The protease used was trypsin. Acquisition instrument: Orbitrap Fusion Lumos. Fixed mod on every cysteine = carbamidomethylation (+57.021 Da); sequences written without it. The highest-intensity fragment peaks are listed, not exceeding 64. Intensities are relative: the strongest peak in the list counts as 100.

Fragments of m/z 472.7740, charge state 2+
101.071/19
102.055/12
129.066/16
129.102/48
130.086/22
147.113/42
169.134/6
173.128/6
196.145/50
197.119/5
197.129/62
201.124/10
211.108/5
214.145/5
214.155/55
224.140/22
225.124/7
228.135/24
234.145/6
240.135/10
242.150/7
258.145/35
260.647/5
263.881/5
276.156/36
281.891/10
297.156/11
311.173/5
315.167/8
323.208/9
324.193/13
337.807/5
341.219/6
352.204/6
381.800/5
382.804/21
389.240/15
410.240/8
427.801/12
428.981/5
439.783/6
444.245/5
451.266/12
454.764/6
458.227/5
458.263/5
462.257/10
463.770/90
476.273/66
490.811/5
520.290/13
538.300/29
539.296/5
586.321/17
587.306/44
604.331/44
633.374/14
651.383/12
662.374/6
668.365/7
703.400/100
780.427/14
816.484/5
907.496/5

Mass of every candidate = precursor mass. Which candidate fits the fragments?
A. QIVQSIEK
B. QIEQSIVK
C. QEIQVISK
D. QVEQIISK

A = QIVQSIEK. Matches (b and y ions) = 10 for A, 5 for B, 3 for C and 4 for D.

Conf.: 99%
What each peak is: 101.071 is a(1), 102.055 is immonium E, 129.102 is y(1)-H2O, 130.086 is y(1)-NH3, 147.113 is y(1), 173.128 is internal SI-CO, 201.124 is internal SI, 214.155 is a(2), 224.140 is b(2)-H2O, 225.124 is b(2)-NH3, 228.135 is internal VQ, 242.150 is b(2), 258.145 is y(2)-H2O, 276.156 is y(2), 297.156 is internal VQS-H2O, 315.167 is internal VQS, 323.208 is b(3)-H2O, 324.193 is b(3)-NH3, 341.219 is b(3), 352.204 is y(6) 2+, 389.240 is y(3), 451.266 is b(4)-H2O, 458.227 is internal QSIE, 458.263 is y(4)-H2O, 463.770 is precursor-H2O 2+, 476.273 is y(4), 538.300 is b(5)-H2O, 586.321 is y(5)-H2O, 587.306 is y(5)-NH3, 604.331 is y(5), 651.383 is b(6)-H2O, 703.400 is y(6), 780.427 is b(7)-H2O, 816.484 is y(7)